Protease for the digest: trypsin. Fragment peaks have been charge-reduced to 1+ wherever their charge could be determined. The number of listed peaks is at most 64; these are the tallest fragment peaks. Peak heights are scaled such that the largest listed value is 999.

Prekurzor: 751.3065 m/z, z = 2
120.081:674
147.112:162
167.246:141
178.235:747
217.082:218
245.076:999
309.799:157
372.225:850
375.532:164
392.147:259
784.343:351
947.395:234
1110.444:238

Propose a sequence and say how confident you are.
DEFYYC(+57.02)HDPQK
Probability correct: 0.99

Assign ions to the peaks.
245.076 = b2; 372.225 = y3; 120.081 = immonium F; 784.343 = y6; 392.147 = b3; 947.395 = y7; 217.082 = a2; 147.112 = y1

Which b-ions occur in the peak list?
b2 and b3.

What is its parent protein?
28S ribosomal protein S17, mitochondrial (LOC118265704, A0A9R0EHV9, Spodoptera frugiperda), residues 47 to 57; it is shared, with other genes numbering 2.

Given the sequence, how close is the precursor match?
The error is +0.3 ppm relative to the theoretical m/z of 751.3063.

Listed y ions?
y1, y3, y6 and y7.